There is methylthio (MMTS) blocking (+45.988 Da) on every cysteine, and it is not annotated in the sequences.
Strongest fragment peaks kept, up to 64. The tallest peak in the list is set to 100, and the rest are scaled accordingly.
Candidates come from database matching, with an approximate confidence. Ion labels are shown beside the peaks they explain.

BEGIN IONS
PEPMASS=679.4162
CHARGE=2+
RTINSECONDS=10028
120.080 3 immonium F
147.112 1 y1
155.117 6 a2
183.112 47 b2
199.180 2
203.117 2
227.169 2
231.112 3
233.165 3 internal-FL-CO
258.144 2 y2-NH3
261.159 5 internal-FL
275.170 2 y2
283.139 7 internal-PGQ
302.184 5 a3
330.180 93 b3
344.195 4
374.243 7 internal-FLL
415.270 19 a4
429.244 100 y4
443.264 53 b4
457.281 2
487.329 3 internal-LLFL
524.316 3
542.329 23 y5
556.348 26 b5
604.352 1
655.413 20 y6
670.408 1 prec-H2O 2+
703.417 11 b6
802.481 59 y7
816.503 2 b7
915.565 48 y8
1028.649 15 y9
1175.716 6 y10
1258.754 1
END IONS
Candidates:
1. [Delta:H(2)C(2)]-VGFLLFLLPGQK (85%)
2. something else (15%)
PTMs: an acetaldehyde adduct on the N-terminus | Calculated monoisotopic mass: 1356.8169 Da | Share of listed intensity explained: 96% | Backbone bonds with an ion: 9 of 11 | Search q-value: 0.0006 | Neutral mass: 1356.818 Da | Order taken from the database: V1-G2, P9-G10

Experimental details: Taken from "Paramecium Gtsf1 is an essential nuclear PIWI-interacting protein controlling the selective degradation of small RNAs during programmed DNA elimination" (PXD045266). Origin (species): Paramecium triaurelia. Digested with trypsin. MS used: LTQ Orbitrap Elite.